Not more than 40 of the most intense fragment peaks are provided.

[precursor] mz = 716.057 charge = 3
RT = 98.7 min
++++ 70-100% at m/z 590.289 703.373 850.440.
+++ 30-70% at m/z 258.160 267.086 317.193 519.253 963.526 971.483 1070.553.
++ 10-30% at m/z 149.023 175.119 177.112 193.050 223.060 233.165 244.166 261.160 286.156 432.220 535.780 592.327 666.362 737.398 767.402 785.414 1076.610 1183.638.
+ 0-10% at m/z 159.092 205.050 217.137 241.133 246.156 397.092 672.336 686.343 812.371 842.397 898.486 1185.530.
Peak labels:
159.092: immonium W
175.119: y1
233.165: int LF-CO
246.156: y2
258.160: a2
261.160: int LF
286.156: b2
317.193: y3
432.220: y4
519.253: y5
590.289: y6
672.336: b6
686.343: y7-NH3
703.373: y7
767.402: b7-H2O
785.414: b7
850.440: y8
963.526: y9
971.483: b9
1070.553: b10
1076.610: y10
1183.638: b11
Best candidate: WVSLDALADVILFLASDAAR
Conf.: very high
Close rivals: n/a
Modifications: none
Calculated monoisotopic mass: 2145.1470 Da
Backbone bonds with an ion: 14 of 19
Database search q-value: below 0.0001
Protein: 3-Oxoacyl-[acyl-carrier protein] reductase (H16_B2496, Q0JY96)
Protein positions: 198-217
Species: Cupriavidus necator

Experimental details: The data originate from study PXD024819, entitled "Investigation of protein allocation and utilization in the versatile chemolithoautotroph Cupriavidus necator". The sample derives from Cupriavidus necator H16. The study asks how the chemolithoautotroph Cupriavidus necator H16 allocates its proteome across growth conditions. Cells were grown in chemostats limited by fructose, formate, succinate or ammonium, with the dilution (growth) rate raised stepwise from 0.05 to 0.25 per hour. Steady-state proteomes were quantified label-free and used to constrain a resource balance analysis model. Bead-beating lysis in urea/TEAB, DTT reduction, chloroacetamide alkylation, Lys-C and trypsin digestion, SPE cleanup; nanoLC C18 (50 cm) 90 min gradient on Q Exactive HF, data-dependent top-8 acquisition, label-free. Recorded for this sample: strain: H16 (DSM 428); genome: GCA_000009285.2; material: whole cells; setting: chemostat steady state; medium: minimal medium, ammonium limitation (fructose carbon source); dilution rate: 0.20 per hour. Digested with trypsin. Instrument: Q Exactive HF (fragmentation by HCD).